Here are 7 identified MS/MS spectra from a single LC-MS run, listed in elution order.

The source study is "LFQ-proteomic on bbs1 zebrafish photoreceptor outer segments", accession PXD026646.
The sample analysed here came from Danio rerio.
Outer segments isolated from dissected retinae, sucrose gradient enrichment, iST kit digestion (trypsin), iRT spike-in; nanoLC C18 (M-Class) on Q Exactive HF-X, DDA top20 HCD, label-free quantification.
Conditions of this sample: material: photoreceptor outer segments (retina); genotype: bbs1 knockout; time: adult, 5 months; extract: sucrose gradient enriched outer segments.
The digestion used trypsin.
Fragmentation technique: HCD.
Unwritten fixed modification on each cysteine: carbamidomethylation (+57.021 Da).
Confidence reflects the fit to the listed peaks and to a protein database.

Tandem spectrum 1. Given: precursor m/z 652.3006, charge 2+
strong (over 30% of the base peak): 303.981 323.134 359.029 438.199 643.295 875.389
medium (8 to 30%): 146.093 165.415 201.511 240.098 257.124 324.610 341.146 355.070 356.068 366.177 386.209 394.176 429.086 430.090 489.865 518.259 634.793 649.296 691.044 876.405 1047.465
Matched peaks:
240.10: b2-NH3
257.12: b2
341.15: b3-NH3
438.20: y7++
518.26: y4
643.30: parent-H2O++
649.30: y5
875.39: y7
First choice: QQTAPEMDQQK - 90%
Mods: none
Chemical formula: C52H86N16O21S
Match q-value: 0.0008
Source protein: TOM1-like protein 2 (tom1l2b, R4GEE3)
Protein positions: 168-178
Species: Danio rerio

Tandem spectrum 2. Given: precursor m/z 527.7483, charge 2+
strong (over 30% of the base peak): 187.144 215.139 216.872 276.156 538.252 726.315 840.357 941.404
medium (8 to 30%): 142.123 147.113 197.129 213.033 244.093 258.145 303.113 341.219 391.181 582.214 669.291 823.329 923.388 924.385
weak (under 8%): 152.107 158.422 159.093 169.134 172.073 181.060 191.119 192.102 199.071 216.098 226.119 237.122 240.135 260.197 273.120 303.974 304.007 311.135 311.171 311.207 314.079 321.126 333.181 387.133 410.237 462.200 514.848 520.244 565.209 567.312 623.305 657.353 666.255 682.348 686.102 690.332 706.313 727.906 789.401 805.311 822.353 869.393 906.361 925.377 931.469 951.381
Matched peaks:
147.11: y1
172.07: internal NG
187.14: a2
197.13: b2-H2O
215.14: b2
216.10: internal TN
258.15: y2-H2O
273.12: internal TNG
276.16: y2
303.11: internal NGM
311.17: b3-H2O
391.18: y3
462.20: y8-H2O++
520.24: y4-H2O
538.25: y4
669.29: y5
726.32: y6
822.35: y7-H2O
823.33: y7-NH3
840.36: y7
923.39: y8-H2O
924.39: y8-NH3
941.40: y8
First choice: ITNGMFDEK - 99%
Mods: none
Chemical formula: C45H71N11O16S
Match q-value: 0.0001
Source protein: Creatine kinase S-type, mitochondrial isoform X2 (ckmt2b, A0AC58JL81)
Protein positions: 145-153
Species: Danio rerio

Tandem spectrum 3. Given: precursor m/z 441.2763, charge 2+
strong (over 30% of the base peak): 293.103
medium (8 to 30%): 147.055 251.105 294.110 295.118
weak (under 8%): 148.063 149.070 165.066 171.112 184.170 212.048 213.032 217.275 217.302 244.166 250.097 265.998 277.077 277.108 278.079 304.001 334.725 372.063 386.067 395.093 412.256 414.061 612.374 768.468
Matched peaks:
171.11: b2
244.17: y2
412.26: y4
612.37: y6
768.47: y8
First choice: LGVTVPAPK - 90%
Mods: none
Chemical formula: C41H72N10O11
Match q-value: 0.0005
Source protein: Potassium voltage-gated channel subfamily V member 2 (kcnv2a, F1Q6N3)
Protein positions: 17-25
Species: Danio rerio

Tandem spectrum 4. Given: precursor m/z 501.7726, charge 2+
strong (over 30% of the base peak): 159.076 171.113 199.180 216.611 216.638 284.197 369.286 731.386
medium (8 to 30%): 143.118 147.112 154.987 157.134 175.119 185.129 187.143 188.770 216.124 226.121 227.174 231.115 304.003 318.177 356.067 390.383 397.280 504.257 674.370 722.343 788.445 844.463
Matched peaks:
147.11: y1
159.08: b2
318.18: y3
504.26: y4
674.37: y6
731.39: y7
844.46: y8
First choice: TGLGGIWGNK - 99%
Mods: none
Chemical formula: C45H71N13O13
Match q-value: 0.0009
Source protein: Phosphatidylinositol 4,5-bisphosphate 5-phosphatase A (inpp5jb, A0A8M1RLT2)
Protein positions: 252-261
Species: Danio rerio

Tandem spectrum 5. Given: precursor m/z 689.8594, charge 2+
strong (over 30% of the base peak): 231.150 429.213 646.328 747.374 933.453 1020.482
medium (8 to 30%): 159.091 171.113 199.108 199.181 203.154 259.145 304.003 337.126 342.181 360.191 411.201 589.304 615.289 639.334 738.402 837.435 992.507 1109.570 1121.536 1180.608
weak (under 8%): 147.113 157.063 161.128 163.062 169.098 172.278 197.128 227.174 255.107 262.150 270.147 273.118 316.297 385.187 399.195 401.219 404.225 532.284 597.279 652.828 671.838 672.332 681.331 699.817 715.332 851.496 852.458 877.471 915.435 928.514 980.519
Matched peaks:
147.11: y1
171.11: a2
199.11: b2
270.15: b3
639.33: y11++
738.40: y6
1109.57: y9
1180.61: y10
First choice: TPAEEITFETLK - 90%
Mods: none
Chemical formula: C62H99N13O22
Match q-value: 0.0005

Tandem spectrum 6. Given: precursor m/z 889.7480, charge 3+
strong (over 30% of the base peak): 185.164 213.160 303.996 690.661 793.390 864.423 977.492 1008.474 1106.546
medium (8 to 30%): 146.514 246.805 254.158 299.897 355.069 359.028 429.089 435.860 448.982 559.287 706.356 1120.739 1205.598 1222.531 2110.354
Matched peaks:
185.16: a2
213.16: b2
559.29: y5
706.36: y6
793.39: y7
864.42: y8
977.49: y9
1008.47: y18++
1106.55: y10
1205.60: y11
First choice: VLYEM(+15.99)GPEYYNSVELASFHSTSK - 90%
Mods: oxidation on M5
Chemical formula: C120H175N27O40S
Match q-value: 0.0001
Source protein: alanine transaminase (gpt2, A0A8M1NDP9)
Protein positions: 277-299
Species: Danio rerio

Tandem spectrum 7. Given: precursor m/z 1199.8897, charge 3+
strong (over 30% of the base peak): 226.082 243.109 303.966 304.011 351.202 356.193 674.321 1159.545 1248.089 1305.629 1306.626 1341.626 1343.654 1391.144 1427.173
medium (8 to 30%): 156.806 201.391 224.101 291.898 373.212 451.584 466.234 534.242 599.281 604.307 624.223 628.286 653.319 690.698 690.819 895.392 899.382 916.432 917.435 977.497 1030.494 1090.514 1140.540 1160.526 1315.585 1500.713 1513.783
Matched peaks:
226.08: b2-NH3
243.11: b2
351.20: y3
356.19: b3
466.23: y4
599.28: b5
674.32: y6
899.38: b8-NH3
916.43: b8
1030.49: y9
1090.51: y20++
1159.55: y10
1341.63: y26++
1343.65: y12
1391.14: y27++
1513.78: y14
First choice: NQLQDM(+15.99)AVSTGGTVFGDEAM(+15.99)GLALEDIQAHDFGK - 90%
Mods: oxidation on M6 and oxidation on M20
Chemical formula: C152H237N41O56S2
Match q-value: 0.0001
Source protein: 60 kDa heat shock protein, mitochondrial (hspd1, Q803B0)
Protein positions: 311-344
Species: Danio rerio